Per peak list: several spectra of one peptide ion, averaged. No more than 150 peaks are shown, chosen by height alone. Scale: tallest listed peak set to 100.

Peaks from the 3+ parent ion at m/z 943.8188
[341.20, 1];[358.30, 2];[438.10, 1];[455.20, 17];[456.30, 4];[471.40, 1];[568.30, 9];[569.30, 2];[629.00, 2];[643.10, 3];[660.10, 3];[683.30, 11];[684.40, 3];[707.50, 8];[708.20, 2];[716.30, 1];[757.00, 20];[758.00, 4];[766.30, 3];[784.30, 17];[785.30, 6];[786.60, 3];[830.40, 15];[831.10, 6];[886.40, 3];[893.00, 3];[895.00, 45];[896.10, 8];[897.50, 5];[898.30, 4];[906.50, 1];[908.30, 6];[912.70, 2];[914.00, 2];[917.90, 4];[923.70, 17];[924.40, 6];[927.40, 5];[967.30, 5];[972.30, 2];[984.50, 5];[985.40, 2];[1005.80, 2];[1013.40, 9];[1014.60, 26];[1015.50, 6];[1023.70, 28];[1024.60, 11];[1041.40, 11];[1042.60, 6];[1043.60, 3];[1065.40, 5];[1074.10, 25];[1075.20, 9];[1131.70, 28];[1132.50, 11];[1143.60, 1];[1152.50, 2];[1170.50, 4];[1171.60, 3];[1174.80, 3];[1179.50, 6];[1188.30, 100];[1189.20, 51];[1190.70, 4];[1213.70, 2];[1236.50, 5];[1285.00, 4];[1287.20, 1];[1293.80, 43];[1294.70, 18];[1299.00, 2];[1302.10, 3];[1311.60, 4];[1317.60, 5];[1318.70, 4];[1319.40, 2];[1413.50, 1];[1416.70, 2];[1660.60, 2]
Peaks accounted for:
455.20,y4
456.30,y4 13C
568.30,y5
569.30,y5 13C
683.30,y6
684.40,y6 13C
707.50,b14++
757.00,b15++
766.30,y7-H2O
784.30,y7
785.30,y7 13C
830.40,b16++
895.00,b17++
897.50,y8
923.70,b18++
984.50,y9
985.40,y9 13C
1013.40,y20-H2O++
1014.60,b20-H2O++
1023.70,b20++
1041.40,y10
1042.60,y10 13C
1074.10,b21++
1131.70,b22++
1170.50,y11
1171.60,y11 13C
1188.30,b23++
1213.70,b12
1236.50,b24++
1293.80,b25++
1302.10,y25-H2O++
1311.60,y25++
1317.60,y12
1318.70,y12 13C
1416.70,y13
Match: AHPTLHESVGLAAEVFEGSITDLPNPK
Posterior probability: 0.99
Next best: none close
Elemental formula: C126H197N33O41 | Bonds covered: 14 of 26 | Protein match: Dihydrolipoyl dehydrogenase (lpdA, P0A9P0) | Protein positions: 444-470 | Taxon: Escherichia coli | Residues the ladder does not order: A1-H2, P3-A12, A13-E14, P26-K27

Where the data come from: Species: Escherichia coli. Fragmentation was done with CID. The fragment scans are low resolution (about ±0.5 m/z).